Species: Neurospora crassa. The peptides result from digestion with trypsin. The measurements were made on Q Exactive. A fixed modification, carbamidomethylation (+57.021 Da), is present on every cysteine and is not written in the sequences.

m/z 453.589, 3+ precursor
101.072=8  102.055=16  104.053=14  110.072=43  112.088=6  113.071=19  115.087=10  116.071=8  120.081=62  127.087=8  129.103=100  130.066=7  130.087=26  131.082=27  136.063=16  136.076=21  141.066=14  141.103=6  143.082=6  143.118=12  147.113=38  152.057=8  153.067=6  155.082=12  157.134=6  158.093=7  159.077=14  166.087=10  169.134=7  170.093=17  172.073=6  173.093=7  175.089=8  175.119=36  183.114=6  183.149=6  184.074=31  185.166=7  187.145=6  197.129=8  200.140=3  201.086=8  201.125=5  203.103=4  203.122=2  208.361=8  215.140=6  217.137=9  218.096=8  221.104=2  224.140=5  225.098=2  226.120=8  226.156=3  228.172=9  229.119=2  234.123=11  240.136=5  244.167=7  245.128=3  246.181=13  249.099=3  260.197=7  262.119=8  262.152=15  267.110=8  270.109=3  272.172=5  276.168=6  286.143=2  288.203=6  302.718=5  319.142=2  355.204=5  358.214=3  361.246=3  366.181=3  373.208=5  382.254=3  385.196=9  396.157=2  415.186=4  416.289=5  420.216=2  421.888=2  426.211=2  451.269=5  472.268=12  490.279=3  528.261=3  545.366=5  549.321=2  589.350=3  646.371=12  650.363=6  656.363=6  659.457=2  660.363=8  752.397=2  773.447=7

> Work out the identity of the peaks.
imm(E): 102.055
y1-H2O: 129.103
y1-NH3: 130.087
a2: 131.082
b2-H2O: 141.066
y1: 147.113
b2: 159.077
y2-H2O: 228.172
y2: 246.181
b3-H2O: 270.109
y4: 416.289
y8^2: 451.269
y6: 660.363
y7: 773.447

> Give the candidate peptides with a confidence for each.
GTEAVKLEDAVVK 99%

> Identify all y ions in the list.
y1, y2, y4, y6, y7 and y8.

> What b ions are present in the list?
b2.

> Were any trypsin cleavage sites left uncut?
Yes, 1: after K6.